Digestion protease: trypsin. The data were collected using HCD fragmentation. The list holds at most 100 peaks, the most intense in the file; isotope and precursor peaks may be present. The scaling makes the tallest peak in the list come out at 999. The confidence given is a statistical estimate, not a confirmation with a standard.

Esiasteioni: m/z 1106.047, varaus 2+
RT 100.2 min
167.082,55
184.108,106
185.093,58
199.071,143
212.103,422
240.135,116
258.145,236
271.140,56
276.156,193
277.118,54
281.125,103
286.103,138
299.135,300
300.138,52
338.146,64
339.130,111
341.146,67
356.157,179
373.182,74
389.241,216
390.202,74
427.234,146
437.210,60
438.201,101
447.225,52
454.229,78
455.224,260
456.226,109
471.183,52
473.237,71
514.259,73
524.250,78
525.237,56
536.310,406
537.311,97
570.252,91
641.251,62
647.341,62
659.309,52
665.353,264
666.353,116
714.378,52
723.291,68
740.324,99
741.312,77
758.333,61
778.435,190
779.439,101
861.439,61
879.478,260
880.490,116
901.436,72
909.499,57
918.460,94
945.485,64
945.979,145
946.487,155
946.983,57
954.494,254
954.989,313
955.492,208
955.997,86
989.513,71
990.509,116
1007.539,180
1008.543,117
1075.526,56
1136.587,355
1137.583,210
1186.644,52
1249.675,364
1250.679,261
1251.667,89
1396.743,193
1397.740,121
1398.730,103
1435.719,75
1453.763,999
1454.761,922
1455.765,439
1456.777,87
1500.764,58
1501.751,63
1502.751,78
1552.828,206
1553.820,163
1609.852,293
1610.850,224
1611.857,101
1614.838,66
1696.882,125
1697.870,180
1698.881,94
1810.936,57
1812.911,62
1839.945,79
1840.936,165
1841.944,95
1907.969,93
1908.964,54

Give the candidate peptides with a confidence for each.
1. DTSPNSGVGFLEQTLEFLEK - very strong

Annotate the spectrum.
y12 = 1453.763; y12 13C = 1454.761; y12 13C2 = 1455.765; PN internal = 212.103; y4 = 536.310; y10 = 1249.675; y9 = 1136.587; y17^2 13C = 954.989; SPN internal = 299.135; y14 = 1609.852; y5 = 665.353; y10 13C = 1250.679; y7 = 879.478; PNSGV internal = 455.224; y17^2 = 954.494; y2-H2O = 258.145; y14 13C = 1610.850; y3 = 389.241; y9 13C = 1137.583; y17^2 13C2 = 955.492; y13 = 1552.828; y11 = 1396.743; y2 = 276.156; y6 = 778.435; y8 = 1007.539; PNSG internal = 356.157; y13 13C = 1553.820; y17-NH3^2 13C = 946.487; y17-NH3^2 = 945.979; b2-H2O = 199.071; b3-H2O = 286.103; y15 = 1696.882; y11 13C = 1397.740; y8 13C = 1008.543; y8-NH3 = 990.509; y5 13C = 666.353; PNSGV internal 13C = 456.226; PN-CO internal = 184.108; SPN-H2O internal = 281.125; y14 13C2 = 1611.857; y6 13C = 779.439; b8-H2O = 740.324; y4 13C = 537.311; y17 = 1907.969; y12 13C3 = 1456.777; y17^2 13C3 = 955.997; b8-NH3 = 741.312; FLE internal = 390.202; y17-H2O^2 = 945.485; b7-H2O = 641.251; y5-H2O = 647.341; b8 = 758.333; SP internal = 185.093; y16 = 1810.936; y17-NH3^2 13C2 = 946.983; SP-H2O internal = 167.082; y17 13C = 1908.964; EF internal = 277.118; GFLE internal = 447.225; SPN internal 13C = 300.138